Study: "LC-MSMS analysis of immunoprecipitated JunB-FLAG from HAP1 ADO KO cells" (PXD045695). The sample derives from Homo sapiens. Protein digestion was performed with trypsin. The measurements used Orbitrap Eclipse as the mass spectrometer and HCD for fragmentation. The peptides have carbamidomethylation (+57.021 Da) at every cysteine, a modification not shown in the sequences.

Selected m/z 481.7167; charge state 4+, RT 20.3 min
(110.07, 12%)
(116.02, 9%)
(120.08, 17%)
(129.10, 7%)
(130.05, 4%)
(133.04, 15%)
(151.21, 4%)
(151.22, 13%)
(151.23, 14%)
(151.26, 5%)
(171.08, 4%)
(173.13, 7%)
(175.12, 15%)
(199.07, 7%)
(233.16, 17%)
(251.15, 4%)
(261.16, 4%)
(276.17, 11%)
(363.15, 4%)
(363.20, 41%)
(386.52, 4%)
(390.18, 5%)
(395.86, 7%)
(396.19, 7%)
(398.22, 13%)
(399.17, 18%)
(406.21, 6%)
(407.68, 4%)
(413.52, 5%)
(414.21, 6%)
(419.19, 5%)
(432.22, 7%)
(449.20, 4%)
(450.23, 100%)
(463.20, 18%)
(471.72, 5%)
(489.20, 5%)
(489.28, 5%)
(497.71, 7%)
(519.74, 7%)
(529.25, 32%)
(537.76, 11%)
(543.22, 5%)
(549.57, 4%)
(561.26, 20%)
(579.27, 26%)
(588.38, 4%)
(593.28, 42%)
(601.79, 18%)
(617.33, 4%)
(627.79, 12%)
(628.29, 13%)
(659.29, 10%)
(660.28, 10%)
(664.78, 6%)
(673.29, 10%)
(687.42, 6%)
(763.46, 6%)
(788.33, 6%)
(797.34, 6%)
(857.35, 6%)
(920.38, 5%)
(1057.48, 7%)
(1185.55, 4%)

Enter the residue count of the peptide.
Its length is 15 residues.

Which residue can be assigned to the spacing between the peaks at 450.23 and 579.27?
gap=129.04; residue=glutamate (E); residue mass=129.04

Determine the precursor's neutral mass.
The value is 1922.838 Da, the product of (m/z − 1.00728) and 4.

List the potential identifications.
FLHQERMDQCESSTR, 0.99

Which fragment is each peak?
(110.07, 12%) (imm. H)
(116.02, 9%) (unknown)
(120.08, 17%) (imm. F)
(129.10, 7%) (unknown)
(130.05, 4%) (unknown)
(133.04, 15%) (imm. C(cam))
(151.21, 4%) (unknown)
(151.22, 13%) (unknown)
(151.23, 14%) (unknown)
(151.26, 5%) (unknown)
(171.08, 4%) (unknown)
(173.13, 7%) (unknown)
(175.12, 15%) (y1)
(199.07, 7%) (unknown)
(233.16, 17%) (a2)
(251.15, 4%) (int. LH)
(261.16, 4%) (b2)
(276.17, 11%) (y2)
(363.15, 4%) (unknown)
(363.20, 41%) (y3)
(386.52, 4%) (unknown)
(390.18, 5%) (unknown)
(395.86, 7%) (b9^3+)
(396.19, 7%) (b9^3+ M+1)
(398.22, 13%) (b3)
(399.17, 18%) (unknown)
(406.21, 6%) (b6^2+)
(407.68, 4%) (unknown)
(413.52, 5%) (unknown)
(414.21, 6%) (unknown)
(419.19, 5%) (unknown)
(432.22, 7%) (y4-H2O)
(449.20, 4%) (unknown)
(450.23, 100%) (y4)
(463.20, 18%) (unknown)
(471.72, 5%) (unknown)
(489.20, 5%) (unknown)
(489.28, 5%) (unknown)
(497.71, 7%) (unknown)
(519.74, 7%) (unknown)
(529.25, 32%) (b8^2+)
(537.76, 11%) (unknown)
(543.22, 5%) (unknown)
(549.57, 4%) (unknown)
(561.26, 20%) (y5-H2O)
(579.27, 26%) (y5)
(588.38, 4%) (unknown)
(593.28, 42%) (b9^2+)
(601.79, 18%) (unknown)
(617.33, 4%) (unknown)
(627.79, 12%) (unknown)
(628.29, 13%) (unknown)
(659.29, 10%) (unknown)
(660.28, 10%) (unknown)
(664.78, 6%) (b10-NH3^2+)
(673.29, 10%) (b10^2+)
(687.42, 6%) (unknown)
(763.46, 6%) (unknown)
(788.33, 6%) (unknown)
(797.34, 6%) (unknown)
(857.35, 6%) (unknown)
(920.38, 5%) (unknown)
(1057.48, 7%) (b8)
(1185.55, 4%) (b9)